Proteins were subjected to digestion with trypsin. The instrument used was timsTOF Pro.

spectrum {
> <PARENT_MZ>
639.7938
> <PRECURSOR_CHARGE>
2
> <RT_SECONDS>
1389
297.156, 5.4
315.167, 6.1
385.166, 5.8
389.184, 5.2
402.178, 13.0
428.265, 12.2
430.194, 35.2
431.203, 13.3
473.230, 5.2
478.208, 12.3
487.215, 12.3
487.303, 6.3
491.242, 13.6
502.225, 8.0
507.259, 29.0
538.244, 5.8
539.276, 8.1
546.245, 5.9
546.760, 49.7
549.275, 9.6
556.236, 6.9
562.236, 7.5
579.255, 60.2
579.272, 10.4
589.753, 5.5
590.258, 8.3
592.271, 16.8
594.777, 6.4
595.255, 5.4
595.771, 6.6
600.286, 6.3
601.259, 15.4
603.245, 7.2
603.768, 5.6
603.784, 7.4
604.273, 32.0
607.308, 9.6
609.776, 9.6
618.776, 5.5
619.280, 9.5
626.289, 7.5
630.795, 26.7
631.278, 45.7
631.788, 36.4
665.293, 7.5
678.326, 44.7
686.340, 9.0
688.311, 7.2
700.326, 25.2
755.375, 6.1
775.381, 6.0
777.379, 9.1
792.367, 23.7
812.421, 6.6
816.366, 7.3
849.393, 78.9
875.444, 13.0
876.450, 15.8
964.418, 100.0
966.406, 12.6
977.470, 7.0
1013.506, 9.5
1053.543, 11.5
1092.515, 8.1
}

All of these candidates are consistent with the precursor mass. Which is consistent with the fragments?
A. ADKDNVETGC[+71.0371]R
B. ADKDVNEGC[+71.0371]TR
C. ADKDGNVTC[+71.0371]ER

C. A count of matched b and y ions gives 7 for A, 7 for B and 14 for C.

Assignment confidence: 99%
Peak identities: y8+ at 964.42, y7+ at 849.39, y4+ at 579.26, y9++ at 546.76, precursor-NH3++ at 631.28, y5+ at 678.33, b4+ at 430.19, y10++ at 604.27, b7+ at 700.33, y6+ at 792.37, b6+ at 601.26, y3+ at 478.21, b5+ at 487.22, y9+ at 1092.52, y4-NH3+ at 562.24, b3+ at 315.17, y9-NH3++ at 538.24, b3-H2O+ at 297.16